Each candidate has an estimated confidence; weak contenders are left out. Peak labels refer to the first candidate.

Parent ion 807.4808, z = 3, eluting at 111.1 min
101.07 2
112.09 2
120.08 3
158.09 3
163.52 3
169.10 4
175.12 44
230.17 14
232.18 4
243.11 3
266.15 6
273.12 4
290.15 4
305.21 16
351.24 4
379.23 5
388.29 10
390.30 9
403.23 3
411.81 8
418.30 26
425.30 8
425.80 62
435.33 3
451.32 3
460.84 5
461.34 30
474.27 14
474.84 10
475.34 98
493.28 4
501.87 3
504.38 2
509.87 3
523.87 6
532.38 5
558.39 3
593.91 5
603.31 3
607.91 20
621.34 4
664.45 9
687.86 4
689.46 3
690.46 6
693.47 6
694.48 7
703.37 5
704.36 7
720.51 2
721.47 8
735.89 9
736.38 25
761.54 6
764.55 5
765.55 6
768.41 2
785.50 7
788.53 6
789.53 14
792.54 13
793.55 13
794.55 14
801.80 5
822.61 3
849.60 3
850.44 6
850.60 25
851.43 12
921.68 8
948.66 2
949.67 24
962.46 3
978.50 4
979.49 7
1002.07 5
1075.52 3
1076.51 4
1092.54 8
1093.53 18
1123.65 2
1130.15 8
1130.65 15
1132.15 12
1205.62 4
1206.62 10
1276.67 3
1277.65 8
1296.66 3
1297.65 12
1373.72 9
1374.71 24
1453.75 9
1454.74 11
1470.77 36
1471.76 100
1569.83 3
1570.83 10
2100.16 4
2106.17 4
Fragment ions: {"1471.76": "y13", "475.34": "b3(2+)", "425.80": "b2(2+)", "175.12": "y1", "418.30": "b1", "850.60": "b2", "736.38": "y13(2+)", "949.67": "b3", "1374.71": "y12", "607.91": "b6(2+)", "1093.53": "y9", "305.21": "cleaved tag", "474.27": "y4", "851.43": "y7", "1454.74": "y13-17", "1206.62": "y10", "1570.83": "y14", "664.45": "b7(2+)", "1453.75": "y13-18", "390.30": "a1", "1277.65": "y11", "921.68": "a3", "721.47": "b8(2+)", "704.36": "y6", "979.49": "y8", "785.50": "b9(2+)", "266.15": "int. PPA", "523.87": "b4(2+)", "1002.07": "y15(2+)", "532.38": "int. K[TMTpro]V", "379.23": "int. PPAI", "801.80": "parent-17(3+)", "493.28": "int. PPAIN", "169.10": "int. PA", "273.12": "y2-17", "687.86": "y12(2+)", "621.34": "int. PPAINQ", "1076.51": "y9-17", "290.15": "y2", "158.09": "y1-17", "822.61": "a2", "243.11": "int. NQ", "603.31": "y5", "120.08": "imm F", "1075.52": "y9-18", "403.23": "y3", "962.46": "y8-17", "112.09": "imm R-17", "101.07": "imm Q", "504.38": "int. K[TMTpro]V-28"}
Sequence: [TMTpro]-LK[TMTpro]VPPAINQFTQ[Deamidated]ALDR (almost certain, 99%)
Modified residues: a TMTpro tag on the N-terminus, a TMTpro tag on K2 and deamidation on Q12; Chemical formula: C98[13C]14H184N24[15N]4O30; Calculated monoisotopic mass: 2419.4084 Da; Cleavages seen: 15 of 15; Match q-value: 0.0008; Protein: Large ribosomal subunit protein eL8 (RPL7A, P62424); Residues the ladder does not order: none

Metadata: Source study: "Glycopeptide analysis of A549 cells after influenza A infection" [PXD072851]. Sample conditions: organism: Homo sapiens; influenza A virus; strain: A549; material: cells; fraction: F14. The peptides come from proteins digested with trypsin. Fragmentation: HCD.